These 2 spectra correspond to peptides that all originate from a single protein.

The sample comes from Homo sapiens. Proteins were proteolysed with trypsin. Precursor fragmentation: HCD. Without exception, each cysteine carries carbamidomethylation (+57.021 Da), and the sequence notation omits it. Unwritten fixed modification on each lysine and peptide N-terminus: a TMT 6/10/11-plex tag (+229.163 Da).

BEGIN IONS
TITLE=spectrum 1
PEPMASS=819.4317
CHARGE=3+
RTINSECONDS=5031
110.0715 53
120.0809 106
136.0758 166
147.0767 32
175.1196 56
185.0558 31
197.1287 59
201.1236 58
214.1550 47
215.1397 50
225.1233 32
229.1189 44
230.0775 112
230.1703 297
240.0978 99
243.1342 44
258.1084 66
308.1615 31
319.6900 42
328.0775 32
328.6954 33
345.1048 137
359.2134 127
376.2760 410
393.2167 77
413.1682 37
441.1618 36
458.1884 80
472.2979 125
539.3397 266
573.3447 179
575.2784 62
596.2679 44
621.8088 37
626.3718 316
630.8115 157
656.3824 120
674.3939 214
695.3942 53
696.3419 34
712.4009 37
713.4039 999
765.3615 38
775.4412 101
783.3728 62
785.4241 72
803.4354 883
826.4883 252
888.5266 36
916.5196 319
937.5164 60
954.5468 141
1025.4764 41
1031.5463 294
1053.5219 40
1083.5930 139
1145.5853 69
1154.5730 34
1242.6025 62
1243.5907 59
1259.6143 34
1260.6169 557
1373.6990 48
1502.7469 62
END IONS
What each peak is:
m/z 713.4039: y4+
m/z 803.4354: b5+
m/z 1260.6169: b9+
m/z 376.2760: y1+
m/z 916.5196: b6+
m/z 626.3718: y3+
m/z 230.1703: whole tag
m/z 1031.5463: b7+
m/z 539.3397: y2+
m/z 826.4883: y5+
m/z 674.3939: b4+
m/z 573.3447: b3+
m/z 136.0758: immonium Y
m/z 954.5468: y6+
m/z 1083.5930: y7+
m/z 345.1048: internal-DNN(deam)
m/z 359.2134: b1+
m/z 472.2979: b2+
m/z 656.3824: b4-H2O+
m/z 230.0775: internal-DN
m/z 775.4412: a5+
m/z 240.0978: internal-EQ-H2O
m/z 458.1884: internal-IDNN(deam)
m/z 785.4241: b5-H2O+
m/z 1145.5853: b8+
m/z 258.1084: internal-EQ
m/z 1502.7469: b11+
m/z 1242.6025: b9-H2O+
m/z 937.5164: y6-NH3+
m/z 1243.5907: b9-NH3+
m/z 197.1287: internal-LT-H2O
m/z 201.1236: internal-IS
m/z 695.3942: y4-H2O+
m/z 215.1397: internal-LT
m/z 1373.6990: b10+
m/z 229.1189: internal-ID
m/z 243.1342: internal-EI
m/z 888.5266: a6+
m/z 225.1233: internal-EI-H2O
Possible peptides:
1) ELTTEIDNN(deam)IEQISSYK - firm

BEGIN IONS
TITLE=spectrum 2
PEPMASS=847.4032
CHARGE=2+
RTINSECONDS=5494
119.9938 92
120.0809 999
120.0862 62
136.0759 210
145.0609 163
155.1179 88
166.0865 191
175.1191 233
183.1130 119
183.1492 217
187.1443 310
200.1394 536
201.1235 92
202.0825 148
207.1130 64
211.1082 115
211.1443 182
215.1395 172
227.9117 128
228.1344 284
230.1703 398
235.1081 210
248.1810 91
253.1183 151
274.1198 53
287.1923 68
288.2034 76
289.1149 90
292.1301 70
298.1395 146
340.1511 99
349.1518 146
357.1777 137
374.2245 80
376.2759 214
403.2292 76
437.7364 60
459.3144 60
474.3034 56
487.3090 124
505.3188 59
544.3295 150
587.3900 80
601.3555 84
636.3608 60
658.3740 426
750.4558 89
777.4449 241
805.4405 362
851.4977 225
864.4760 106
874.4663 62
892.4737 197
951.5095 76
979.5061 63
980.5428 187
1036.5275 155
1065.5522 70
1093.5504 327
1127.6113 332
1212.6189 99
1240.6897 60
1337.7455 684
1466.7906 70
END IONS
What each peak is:
m/z 120.0809: immonium F
m/z 658.3740: b6+
m/z 230.1703: whole tag
m/z 805.4405: b7+
m/z 1093.5504: b11+
m/z 228.1344: internal-LGG
m/z 777.4449: a7+
m/z 235.1081: y2-H2O+
m/z 892.4737: b8+
m/z 166.0865: y1+
m/z 1036.5275: b10+
m/z 253.1183: y2+
m/z 544.3295: b4+
m/z 202.0825: internal-SGG
m/z 349.1518: y4-H2O+
m/z 487.3090: b3+
m/z 864.4760: a8+
m/z 289.1149: internal-SSGG
m/z 601.3555: b5+
m/z 374.2245: b2+
m/z 951.5095: a9+
m/z 1065.5522: a11+
m/z 292.1301: y3-H2O+
m/z 287.1923: b1+
m/z 979.5061: b9+
m/z 874.4663: b8-H2O+
m/z 459.3144: a3+
Possible peptides:
1) GSLGGGFSSGGFSGGSF - firm

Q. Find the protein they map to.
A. Keratin, type I cytoskeletal 10 (KRT10, P13645).

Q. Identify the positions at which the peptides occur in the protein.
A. GSLGGGFSSGGFSGGSF (41-57), ELTTEIDNNIEQISSYK (346-362).

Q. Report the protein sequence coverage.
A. The protein has 584 residues and they cover 34 of them (6%).